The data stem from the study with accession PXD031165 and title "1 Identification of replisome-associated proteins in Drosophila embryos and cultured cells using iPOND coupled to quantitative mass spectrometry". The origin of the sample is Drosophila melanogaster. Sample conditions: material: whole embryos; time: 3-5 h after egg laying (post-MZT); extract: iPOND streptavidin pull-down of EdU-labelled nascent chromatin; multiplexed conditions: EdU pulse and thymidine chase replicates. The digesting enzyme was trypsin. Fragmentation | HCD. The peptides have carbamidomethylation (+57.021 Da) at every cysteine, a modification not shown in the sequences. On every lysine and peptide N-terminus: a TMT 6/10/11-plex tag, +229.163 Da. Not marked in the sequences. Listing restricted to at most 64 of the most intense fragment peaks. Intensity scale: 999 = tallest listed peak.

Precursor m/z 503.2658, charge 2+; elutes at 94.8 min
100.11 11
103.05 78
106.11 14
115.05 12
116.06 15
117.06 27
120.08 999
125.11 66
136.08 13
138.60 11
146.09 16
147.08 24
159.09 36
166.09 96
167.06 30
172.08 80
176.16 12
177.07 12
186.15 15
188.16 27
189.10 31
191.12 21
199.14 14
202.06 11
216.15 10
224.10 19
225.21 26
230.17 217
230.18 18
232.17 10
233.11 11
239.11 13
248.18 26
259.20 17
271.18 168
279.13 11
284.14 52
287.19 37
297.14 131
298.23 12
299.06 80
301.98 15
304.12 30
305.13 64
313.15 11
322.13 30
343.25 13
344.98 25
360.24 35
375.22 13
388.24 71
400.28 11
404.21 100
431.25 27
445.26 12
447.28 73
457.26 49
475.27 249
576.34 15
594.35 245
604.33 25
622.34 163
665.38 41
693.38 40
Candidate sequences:
#1 GTSFAFF (0.98)
Chemical formula: C47[13C]4H69N8[15N]O12; Error: +0.0 ppm; Species: Drosophila melanogaster; Stretches of unproven order: none
Fragment annotation:
100.11 11 unassigned
103.05 78 unassigned
106.11 14 unassigned
115.05 12 unassigned
116.06 15 unassigned
117.06 27 unassigned
120.08 999 imm(F)
125.11 66 unassigned
136.08 13 unassigned
138.60 11 unassigned
146.09 16 unassigned
147.08 24 unassigned
159.09 36 unassigned
166.09 96 y1
167.06 30 unassigned
172.08 80 unassigned
176.16 12 unassigned
177.07 12 unassigned
186.15 15 unassigned
188.16 27 unassigned
189.10 31 unassigned
191.12 21 unassigned
199.14 14 unassigned
202.06 11 unassigned
216.15 10 unassigned
224.10 19 unassigned
225.21 26 unassigned
230.17 217 whole tag
230.18 18 unassigned
232.17 10 unassigned
233.11 11 unassigned
239.11 13 unassigned
248.18 26 unassigned
259.20 17 a1
271.18 168 unassigned
279.13 11 unassigned
284.14 52 unassigned
287.19 37 b1
297.14 131 unassigned
298.23 12 unassigned
299.06 80 unassigned
301.98 15 unassigned
304.12 30 unassigned
305.13 64 unassigned
313.15 11 y2
322.13 30 unassigned
343.25 13 unassigned
344.98 25 unassigned
360.24 35 a2
375.22 13 unassigned
388.24 71 b2
400.28 11 unassigned
404.21 100 unassigned
431.25 27 unassigned
445.26 12 unassigned
447.28 73 a3
457.26 49 b3-H2O
475.27 249 b3
576.34 15 unassigned
594.35 245 a4
604.33 25 b4-H2O
622.34 163 b4
665.38 41 a5
693.38 40 b5